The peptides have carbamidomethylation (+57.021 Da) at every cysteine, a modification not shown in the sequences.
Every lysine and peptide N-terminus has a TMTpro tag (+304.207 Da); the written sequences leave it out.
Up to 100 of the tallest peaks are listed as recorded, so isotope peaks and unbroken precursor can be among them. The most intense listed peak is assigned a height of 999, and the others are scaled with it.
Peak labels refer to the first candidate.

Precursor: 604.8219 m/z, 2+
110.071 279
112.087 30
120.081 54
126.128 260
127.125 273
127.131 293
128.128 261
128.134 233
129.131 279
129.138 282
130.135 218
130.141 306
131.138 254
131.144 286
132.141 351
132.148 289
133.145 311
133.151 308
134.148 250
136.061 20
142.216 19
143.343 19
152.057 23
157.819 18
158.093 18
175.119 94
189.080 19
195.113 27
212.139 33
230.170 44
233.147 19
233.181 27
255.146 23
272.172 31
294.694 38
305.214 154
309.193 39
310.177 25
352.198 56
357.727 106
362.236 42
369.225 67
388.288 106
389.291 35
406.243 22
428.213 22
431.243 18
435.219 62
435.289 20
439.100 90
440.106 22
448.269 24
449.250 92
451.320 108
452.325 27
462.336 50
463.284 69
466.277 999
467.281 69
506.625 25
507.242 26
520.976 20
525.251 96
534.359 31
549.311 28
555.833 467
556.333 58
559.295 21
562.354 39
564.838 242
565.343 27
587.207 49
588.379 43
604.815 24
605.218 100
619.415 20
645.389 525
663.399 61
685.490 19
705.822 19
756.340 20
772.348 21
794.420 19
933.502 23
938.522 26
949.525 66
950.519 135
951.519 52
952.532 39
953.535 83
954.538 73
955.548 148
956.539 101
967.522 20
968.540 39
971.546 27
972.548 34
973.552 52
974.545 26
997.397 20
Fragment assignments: y1 +R at 175.119, y2 +P at 272.172, y3 +P at 369.225, y4 +P at 466.277, b1 +G at 362.236, b2 +T at 463.284, b3 +V at 562.354, y1-NH3 at 158.093, y2-NH3 at 255.146, y3-NH3 at 352.198, y4-H2O at 448.269, y4-NH3 at 449.250, y5-H3PO4 at 549.311, b4-H3PO4 at 645.389, a2 at 435.289, a3 at 534.359, prec-H3PO4^2 at 555.833, internal PP at 195.113, imm R-NH3 at 112.087, intact tag at 305.214, tag reporter at 126.128, tag reporter at 127.125, tag reporter at 127.131, tag reporter at 128.128, tag reporter at 128.134, tag reporter at 129.131, tag reporter at 129.138, tag reporter at 130.135, tag reporter at 130.141, tag reporter at 131.138, tag reporter at 131.144, tag reporter at 132.141, tag reporter at 132.148, tag reporter at 133.145, tag reporter at 133.151, tag reporter at 134.148, y4 13C at 467.281, prec-H3PO4^2 13C at 556.333
First choice: GTVT(+79.97)PPPR, probability 99%
Formula: C44[13C]7H87N12[15N]2O17P | Error: +0.5 ppm | Cleavages seen: 7 of 7 | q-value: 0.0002 | Protein: Tyrosine-protein kinase ABL1 (ABL1, P00519) | Protein's organism: Homo sapiens

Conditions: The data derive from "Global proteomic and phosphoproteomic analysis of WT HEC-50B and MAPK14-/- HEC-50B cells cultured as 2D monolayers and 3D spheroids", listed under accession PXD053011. Sample organism: Homo sapiens. Digest: trypsin. Data were collected with HCD fragmentation on Orbitrap Exploris 480.